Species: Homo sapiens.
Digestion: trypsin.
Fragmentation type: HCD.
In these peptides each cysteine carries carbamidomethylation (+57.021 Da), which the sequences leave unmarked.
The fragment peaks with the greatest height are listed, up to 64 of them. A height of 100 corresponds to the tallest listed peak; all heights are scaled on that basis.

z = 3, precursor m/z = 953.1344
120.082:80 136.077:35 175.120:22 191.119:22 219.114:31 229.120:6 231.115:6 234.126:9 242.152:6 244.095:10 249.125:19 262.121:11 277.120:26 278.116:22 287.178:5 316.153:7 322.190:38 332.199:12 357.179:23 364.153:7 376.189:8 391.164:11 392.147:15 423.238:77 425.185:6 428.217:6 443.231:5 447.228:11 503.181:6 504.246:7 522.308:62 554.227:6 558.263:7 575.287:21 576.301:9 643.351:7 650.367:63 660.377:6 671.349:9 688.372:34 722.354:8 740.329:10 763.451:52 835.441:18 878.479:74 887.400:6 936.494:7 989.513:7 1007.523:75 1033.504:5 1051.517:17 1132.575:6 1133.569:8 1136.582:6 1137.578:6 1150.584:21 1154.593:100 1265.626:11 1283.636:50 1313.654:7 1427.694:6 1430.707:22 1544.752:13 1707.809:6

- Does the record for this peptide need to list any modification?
  No, there is none to report.

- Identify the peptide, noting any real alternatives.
  AFIDQLFTDVYNFEFEDLQVTFR, near certain

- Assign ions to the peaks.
  - imm F, 120.082
- imm Y, 136.077
- y1, 175.120
- a2, 191.119
- b2, 219.114
- int(ID), 229.120
- int(FT-18), 231.115
- int(NF-28), 234.126
- int(QL), 242.152
- int(DQ), 244.095
- int(FT), 249.125
- int(NF), 262.121
- int(FE), 277.120
- int(YN), 278.116
- int(TDV), 316.153
- y2, 322.190
- b3, 332.199
- int(IDQ), 357.179
- int(FTD), 364.153
- int(FID), 376.189
- int(NFE), 391.164
- int(FED), 392.147
- y3, 423.238
- int(YNF), 425.185
- b4, 447.228
- int(FIDQ), 504.246
- y4, 522.308
- int(YNFE), 554.227
- b5-17, 558.263
- b5, 575.287
- y5, 650.367
- a6, 660.377
- b6-17, 671.349
- b6, 688.372
- y6, 763.451
- b7, 835.441
- y7, 878.479
- b8, 936.494
- y8-18, 989.513
- y8, 1007.523
- b9-18, 1033.504
- b9, 1051.517
- b10-18, 1132.575
- b10-17, 1133.569
- y9-18, 1136.582
- y9-18 isotope, 1137.578
- b10, 1150.584
- y9, 1154.593
- y10-18, 1265.626
- y10, 1283.636
- b11, 1313.654
- b12, 1427.694
- y11, 1430.707
- y12, 1544.752
- y13, 1707.809

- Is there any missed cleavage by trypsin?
  No missed cleavages.

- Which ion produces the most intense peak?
  The identity of the m/z 1154.593 peak is y9: the last 9 residues (FEDLQVTFR), charge 1+.

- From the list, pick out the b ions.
  b2, b3, b4, b5, b6, b7, b8, b9, b10, b11 and b12.

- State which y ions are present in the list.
  y1, y2, y3, y4, y5, y6, y7, y8, y9, y10, y11, y12 and y13.